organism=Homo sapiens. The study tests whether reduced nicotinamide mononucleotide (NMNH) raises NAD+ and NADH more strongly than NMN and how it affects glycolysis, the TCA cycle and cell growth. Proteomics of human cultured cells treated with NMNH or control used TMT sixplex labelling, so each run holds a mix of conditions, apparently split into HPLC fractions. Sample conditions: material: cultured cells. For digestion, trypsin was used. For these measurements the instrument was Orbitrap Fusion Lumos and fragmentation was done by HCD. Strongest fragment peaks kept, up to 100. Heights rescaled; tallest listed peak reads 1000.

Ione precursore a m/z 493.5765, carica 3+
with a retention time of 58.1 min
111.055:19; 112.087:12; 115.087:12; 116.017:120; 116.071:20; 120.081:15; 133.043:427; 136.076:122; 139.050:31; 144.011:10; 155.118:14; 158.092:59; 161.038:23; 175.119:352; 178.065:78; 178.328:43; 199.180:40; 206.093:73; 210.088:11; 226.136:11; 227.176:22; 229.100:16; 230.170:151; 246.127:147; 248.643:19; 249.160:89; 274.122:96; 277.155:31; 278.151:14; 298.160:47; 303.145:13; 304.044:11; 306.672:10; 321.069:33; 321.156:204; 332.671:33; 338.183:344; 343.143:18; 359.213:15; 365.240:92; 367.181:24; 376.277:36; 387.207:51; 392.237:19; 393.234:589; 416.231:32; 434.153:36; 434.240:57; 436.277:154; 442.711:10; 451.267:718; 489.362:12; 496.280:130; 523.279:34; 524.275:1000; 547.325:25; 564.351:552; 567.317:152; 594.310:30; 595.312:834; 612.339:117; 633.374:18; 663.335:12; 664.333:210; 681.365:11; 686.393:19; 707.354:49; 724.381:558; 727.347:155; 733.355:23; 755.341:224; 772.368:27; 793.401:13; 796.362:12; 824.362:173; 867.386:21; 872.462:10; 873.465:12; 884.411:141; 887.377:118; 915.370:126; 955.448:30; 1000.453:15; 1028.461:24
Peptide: (tmt)-YMAC(cam)C(cam)LLYR (99%)
Calculated monoisotopic mass: 1477.7083 Da
Precursor error: -0.4 ppm
Intensity explained: 82%
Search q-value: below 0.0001
Explained peaks: 112.087: imm R-NH3; 133.043: imm C(cam); 136.076: imm Y; 158.092: y1-NH3; 175.119: y1; 199.180: internal LL-CO; 226.136: y3^2; 227.176: internal LL; 230.170: whole tag; 246.127: internal C(cam)L-CO; 249.160: internal LY-CO; 274.122: internal C(cam)L; 277.155: internal LY; 321.069: internal C(cam)C(cam); 321.156: y2-NH3; 338.183: y2; 365.240: a1; 387.207: internal C(cam)LL; 393.234: b1; 434.153: internal C(cam)C(cam)L; 434.240: y3-NH3; 442.711: y6^2; 451.267: y3; 496.280: a2; 524.275: b2; 547.325: y4-NH3; 564.351: y4; 567.317: a3; 595.312: b3; 707.354: y5-NH3; 724.381: y5; 727.347: a4; 755.341: b4; 867.386: y6-NH3; 884.411: y6; 887.377: a5; 915.370: b5; 955.448: y7; 1028.461: b6